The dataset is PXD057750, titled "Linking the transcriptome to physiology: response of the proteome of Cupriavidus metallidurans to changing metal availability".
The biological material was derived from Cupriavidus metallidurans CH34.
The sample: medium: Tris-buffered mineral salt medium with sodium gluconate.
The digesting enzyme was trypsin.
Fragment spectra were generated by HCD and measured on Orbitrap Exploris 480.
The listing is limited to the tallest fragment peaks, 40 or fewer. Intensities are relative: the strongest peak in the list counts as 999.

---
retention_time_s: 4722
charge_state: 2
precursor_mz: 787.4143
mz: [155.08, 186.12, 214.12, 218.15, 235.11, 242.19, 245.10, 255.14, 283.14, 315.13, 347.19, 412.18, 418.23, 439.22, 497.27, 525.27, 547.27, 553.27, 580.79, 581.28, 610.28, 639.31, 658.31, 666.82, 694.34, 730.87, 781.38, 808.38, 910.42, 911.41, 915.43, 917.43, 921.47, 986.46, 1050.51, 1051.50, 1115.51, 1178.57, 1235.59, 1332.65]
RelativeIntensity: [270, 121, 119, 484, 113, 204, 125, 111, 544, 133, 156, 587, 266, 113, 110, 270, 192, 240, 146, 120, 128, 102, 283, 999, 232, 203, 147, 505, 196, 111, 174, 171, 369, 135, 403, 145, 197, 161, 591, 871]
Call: LKPGQEINFEAEAK (99%)
Modified residues: none; Formula: C70H112N18O23; Precursor mass error: -0.5 ppm; Backbone bonds with an ion: 12 of 13; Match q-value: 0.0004; Source protein: Large ribosomal subunit protein uL23 (rplW, Q1LI39); Species: Cupriavidus metallidurans; Peptide ends: one end was not made by the enzyme
Peak annotations: 218.15 (y2 +AK), 347.19 (y3 +E), 418.23 (y4 +A), 547.27 (y5 +E), 694.34 (y6 +F), 808.38 (y7 +N), 921.47 (y8 +I), 1050.51 (y9 +E), 1178.57 (y10 +Q), 1235.59 (y11 +G), 1332.65 (y12 +P), 666.82 (y12²⁺), 730.87 (y13²⁺ +K), 242.19 (b2 +LK), 580.79 (y10-H2O²⁺), 581.28 (y10-NH3²⁺), 658.31 (y12-NH3²⁺), 155.08 (internal PG), 283.14 (internal PGQ), 315.13 (internal GQE), 412.18 (internal PGQE), 525.27 (internal PGQEI), 639.31 (internal PGQEIN)